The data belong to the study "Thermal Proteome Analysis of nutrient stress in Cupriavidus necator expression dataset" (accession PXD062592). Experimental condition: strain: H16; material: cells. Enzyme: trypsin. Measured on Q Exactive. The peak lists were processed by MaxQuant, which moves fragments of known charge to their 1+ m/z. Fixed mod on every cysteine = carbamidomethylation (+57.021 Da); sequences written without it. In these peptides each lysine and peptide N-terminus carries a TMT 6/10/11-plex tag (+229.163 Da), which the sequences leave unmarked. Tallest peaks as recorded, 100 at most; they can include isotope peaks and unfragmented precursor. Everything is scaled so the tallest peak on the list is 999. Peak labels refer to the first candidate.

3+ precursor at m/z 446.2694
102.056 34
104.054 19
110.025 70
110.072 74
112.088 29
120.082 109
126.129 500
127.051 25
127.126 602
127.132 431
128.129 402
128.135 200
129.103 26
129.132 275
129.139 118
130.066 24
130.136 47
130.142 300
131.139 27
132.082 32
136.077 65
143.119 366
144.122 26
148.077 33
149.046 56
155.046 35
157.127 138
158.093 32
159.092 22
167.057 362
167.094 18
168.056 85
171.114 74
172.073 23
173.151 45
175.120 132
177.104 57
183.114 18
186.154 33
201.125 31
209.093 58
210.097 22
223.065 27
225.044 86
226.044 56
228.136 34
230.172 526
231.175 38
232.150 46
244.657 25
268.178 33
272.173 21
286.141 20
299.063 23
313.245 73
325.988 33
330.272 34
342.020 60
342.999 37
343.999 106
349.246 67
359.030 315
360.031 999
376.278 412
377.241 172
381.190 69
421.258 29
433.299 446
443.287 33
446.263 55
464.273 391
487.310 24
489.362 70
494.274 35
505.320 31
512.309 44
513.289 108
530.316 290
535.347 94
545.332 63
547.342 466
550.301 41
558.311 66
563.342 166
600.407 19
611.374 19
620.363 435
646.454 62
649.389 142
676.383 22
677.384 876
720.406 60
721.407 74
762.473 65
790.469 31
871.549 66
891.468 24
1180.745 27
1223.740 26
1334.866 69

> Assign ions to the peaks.
120.082 = immonium F; 126.129 = reporter ion; 127.126 = reporter ion; 127.132 = reporter ion; 128.129 = reporter ion; 128.135 = reporter ion; 129.132 = reporter ion; 129.139 = reporter ion; 130.136 = reporter ion; 130.142 = reporter ion; 131.139 = reporter ion; 143.119 = internal GI-CO; 144.122 = internal GI-CO 13C; 171.114 = internal GI; 172.073 = internal NG; 228.136 = internal IN; 230.172 = tag ion; 231.175 = tag ion 13C; 349.246 = a(1); 376.278 = y(1); 377.241 = b(1); 433.299 = y(2); 464.273 = b(2); 530.316 = y(3)-NH3; 535.347 = a(3); 545.332 = b(3)-H2O; 547.342 = y(3); 563.342 = b(3); 620.363 = b(4); 649.389 = a(5); 677.384 = b(5); 762.473 = a(6); 790.469 = b(6)

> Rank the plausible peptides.
FSVGGINGK
How sure: 0.99